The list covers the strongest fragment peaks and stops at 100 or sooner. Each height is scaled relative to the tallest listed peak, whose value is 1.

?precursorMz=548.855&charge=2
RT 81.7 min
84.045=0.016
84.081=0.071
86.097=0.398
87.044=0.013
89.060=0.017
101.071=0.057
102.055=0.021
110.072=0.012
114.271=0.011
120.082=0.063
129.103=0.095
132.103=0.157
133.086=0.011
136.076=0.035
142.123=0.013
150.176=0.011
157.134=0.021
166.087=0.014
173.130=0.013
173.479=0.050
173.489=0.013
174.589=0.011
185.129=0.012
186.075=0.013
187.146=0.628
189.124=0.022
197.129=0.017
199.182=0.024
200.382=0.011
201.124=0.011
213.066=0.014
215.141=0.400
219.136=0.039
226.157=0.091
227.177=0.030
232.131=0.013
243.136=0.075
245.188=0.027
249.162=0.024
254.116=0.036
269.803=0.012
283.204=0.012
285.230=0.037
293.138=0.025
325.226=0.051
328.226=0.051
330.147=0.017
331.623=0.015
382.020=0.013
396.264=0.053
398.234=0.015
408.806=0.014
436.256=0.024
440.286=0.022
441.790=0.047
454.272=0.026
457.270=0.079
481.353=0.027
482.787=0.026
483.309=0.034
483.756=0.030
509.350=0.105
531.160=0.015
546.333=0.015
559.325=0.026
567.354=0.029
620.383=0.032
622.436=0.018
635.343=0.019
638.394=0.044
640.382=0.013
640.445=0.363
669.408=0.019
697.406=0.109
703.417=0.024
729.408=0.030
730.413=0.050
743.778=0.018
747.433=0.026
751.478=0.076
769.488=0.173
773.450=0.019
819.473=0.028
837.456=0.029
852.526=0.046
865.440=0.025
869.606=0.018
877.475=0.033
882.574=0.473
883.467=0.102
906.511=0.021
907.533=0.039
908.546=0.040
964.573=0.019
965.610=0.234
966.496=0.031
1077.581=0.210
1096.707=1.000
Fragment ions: [(132.103, "y1"), (245.188, "y2"), (640.445, "y6"), (769.488, "y7"), (882.574, "y8"), (441.790, "y8++"), (215.141, "b2"), (328.226, "b3"), (457.270, "b4"), (852.526, "b8"), (965.610, "b9"), (483.309, "b9++"), (227.177, "y2-H2O"), (751.478, "y7-H2O"), (197.129, "b2-H2O"), (187.146, "a2"), (1096.707, "precursor"), (157.134, "int(AL-CO)"), (185.129, "int(AL)"), (226.157, "int(PK)"), (243.136, "int(LE)"), (325.226, "int(PKV)"), (396.264, "int(PKVA)"), (454.272, "int(EPKV)"), (509.350, "int(PKVAL)"), (84.045, "imm(E-H2O)"), (84.081, "imm(K-NH3)"), (86.097, "imm(L/I)"), (102.055, "imm(E)")]
Shortlist:
1) TLLEPKVALL (very strong)
Mods: none | Elemental formula: C52H93N11O14 | Calculated monoisotopic mass: 1095.6903 Da | Explained intensity: 70% | Bonds covered: 5 of 9 | From protein: CASP8-associated protein 2 (CASP8AP2, Q9UKL3) | Protein positions: 630-639 | Protein's organism: Homo sapiens | Observed mass: 1095.695 Da | Residues whose order the peaks leave open: T1-L2, P5-A8

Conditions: Material from Homo sapiens was analysed. The sample: run type: fraction series; strain: SK-N-MC expressing HLA-A*02:01; material: cells; health: Ewing sarcoma; treatment: untreated; extract: HLA class I peptides (bb7.2 immunoprecipitation); fraction: 1. Note that the peptides were measured with no protease digestion. For these measurements the instrument was Orbitrap Fusion.